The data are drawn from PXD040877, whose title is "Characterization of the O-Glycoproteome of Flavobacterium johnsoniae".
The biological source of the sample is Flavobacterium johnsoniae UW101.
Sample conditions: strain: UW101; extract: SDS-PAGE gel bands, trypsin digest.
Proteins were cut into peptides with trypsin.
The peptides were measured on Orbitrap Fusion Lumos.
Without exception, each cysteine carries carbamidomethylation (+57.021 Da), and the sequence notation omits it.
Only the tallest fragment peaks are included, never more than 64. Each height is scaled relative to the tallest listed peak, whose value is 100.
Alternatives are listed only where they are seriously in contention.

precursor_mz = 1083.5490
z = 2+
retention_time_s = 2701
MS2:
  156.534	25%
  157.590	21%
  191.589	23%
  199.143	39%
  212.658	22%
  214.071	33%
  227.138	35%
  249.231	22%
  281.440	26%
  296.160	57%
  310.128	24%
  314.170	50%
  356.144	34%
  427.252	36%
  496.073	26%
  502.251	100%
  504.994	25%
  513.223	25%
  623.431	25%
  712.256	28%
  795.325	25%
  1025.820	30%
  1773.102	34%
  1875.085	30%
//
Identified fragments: y4+ = 502.25 | b2+ +(+26)-TV = 227.14 | b3+ +S = 314.17 | b4+ +L = 427.25 | b3-H2O+ = 296.16 | a2+ = 199.14 | int PEE = 356.14
Best hit: (+26)-TVSLYENDKLIQSFPEEK, possible
Measured neutral mass: 2165.083 Da